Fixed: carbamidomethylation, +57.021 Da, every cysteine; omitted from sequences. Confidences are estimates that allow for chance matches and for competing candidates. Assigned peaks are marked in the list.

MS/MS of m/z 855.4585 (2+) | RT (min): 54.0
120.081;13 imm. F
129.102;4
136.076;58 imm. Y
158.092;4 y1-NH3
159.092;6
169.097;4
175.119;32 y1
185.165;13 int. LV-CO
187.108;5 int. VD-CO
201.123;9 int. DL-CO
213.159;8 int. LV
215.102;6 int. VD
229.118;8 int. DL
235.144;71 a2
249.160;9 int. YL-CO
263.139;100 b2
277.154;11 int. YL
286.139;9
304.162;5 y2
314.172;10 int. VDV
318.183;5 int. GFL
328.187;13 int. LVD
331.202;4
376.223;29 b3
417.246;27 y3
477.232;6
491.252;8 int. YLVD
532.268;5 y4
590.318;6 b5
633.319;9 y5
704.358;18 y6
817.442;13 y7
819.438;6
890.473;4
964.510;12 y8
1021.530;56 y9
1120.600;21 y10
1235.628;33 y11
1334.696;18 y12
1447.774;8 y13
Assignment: VYLVDVGFLATDLER - about even / VYVLDVGFLATDLER - less likely
The order of two neighbouring residues is in doubt.
Measured neutral mass: 1708.902 Da

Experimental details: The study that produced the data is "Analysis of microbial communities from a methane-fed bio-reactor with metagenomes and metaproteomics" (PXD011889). Urea lysis with sonication, reduction/alkylation, two-step trypsin digestion, high-pH reverse-phase fractionation pooled into four fractions; nanoLC (EASY-nLC 1000) C18 gradient, NSI, Q Exactive Plus data-dependent MS/MS (top 20). Experimental condition: organism: bioreactor microbial community (Methylocystis, Pseudoxanthomonas, Meiothermus); treatment: methane with selenate as electron acceptor. Cleaved with trypsin. MS2 spectra: HCD, acquired on Q Exactive Plus.